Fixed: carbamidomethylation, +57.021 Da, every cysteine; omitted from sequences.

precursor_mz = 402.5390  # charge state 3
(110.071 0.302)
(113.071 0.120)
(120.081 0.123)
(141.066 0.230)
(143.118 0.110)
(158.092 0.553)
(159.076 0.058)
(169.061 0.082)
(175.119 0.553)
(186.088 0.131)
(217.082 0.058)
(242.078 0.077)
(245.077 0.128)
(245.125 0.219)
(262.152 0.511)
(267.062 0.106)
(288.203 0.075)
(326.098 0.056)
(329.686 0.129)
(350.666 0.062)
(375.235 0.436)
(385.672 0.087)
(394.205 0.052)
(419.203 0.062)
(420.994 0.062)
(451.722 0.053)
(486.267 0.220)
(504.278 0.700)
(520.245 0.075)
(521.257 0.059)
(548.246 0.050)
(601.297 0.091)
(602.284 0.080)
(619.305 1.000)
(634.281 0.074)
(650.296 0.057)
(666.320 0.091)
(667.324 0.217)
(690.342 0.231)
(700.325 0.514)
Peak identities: 175.119 [y1], 329.686 [y5 2+], 394.205 [y6 2+], 419.203 [b3], 548.246 [b4], 451.722 [b7 2+], 158.092 [y1-NH3], 521.257 [y8-NH3 2+], 120.081 [imm(F)]
Interpretation: FRDETRPER
Probability: 0.99
Also possible: none found
Mods: none; Calculated mass: 1204.5949 Da; Precursor mass error: +0.2 ppm; Backbone bonds with an ion: 4 of 8; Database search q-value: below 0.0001; Source protein: Uncharacterized protein Rv1265 (Rv1265, P9WM49); Residues: 118-126; Species: Mycobacterium tuberculosis; Measured neutral mass: 1204.595 Da; Residues the ladder does not order: F1-D3, T5-P7
Probable second peptide in the scan: NADEISR, charge 2, m/z 402.70; its peaks: 186.088 [b2], 262.152 [y2], 375.235 [y3], 504.278 [y4], 619.305 [y5], 690.342 [y6]

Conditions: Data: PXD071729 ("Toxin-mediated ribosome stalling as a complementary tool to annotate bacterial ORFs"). Taxon: Mycobacterium tuberculosis H37Rv. Protease for the digest: trypsin. Instrument = Orbitrap Eclipse.